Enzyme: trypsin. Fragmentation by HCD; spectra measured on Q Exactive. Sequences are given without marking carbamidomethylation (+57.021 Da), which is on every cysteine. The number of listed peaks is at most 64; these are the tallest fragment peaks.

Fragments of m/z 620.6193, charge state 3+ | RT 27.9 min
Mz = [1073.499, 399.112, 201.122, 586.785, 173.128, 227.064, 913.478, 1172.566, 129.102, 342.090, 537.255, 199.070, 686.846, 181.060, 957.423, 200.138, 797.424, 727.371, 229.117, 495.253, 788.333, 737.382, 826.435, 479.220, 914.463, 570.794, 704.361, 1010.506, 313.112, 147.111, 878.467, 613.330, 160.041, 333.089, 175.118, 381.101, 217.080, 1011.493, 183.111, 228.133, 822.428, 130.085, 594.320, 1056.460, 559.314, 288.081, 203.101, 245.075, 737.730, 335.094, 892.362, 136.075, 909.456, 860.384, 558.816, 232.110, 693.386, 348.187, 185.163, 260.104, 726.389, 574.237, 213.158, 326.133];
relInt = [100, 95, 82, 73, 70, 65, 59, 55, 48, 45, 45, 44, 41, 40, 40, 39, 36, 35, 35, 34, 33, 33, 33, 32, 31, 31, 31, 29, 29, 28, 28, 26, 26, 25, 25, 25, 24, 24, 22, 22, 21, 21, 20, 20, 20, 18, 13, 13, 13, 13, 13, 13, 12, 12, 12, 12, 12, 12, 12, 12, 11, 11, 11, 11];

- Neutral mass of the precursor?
  First m/z − 1.00728, then × 3: 1858.836 Da.

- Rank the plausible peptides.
  EDDGASIVCSVNHESLK (0.99)

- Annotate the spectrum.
  1073.499 = y9 | 399.112 = b4-H2O | 586.785 = y10²⁺ | 227.064 = b2-H2O | 913.478 = y8 | 1172.566 = y10 | 129.102 = y1-H2O | 342.090 = b3-H2O | 537.255 = y9²⁺ | 686.846 = y12²⁺ | 727.371 = y6 | 826.435 = y7 | 147.111 = y1 | 613.330 = y5 | 217.080 = a2 | 130.085 = y1-NH3 | 1056.460 = y9-NH3 | 288.081 = internal DDG | 245.075 = b2

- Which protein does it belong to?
  Cell adhesion molecule 3 (CADM3, Q8N126), residues 201 to 217.

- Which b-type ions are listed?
  b2.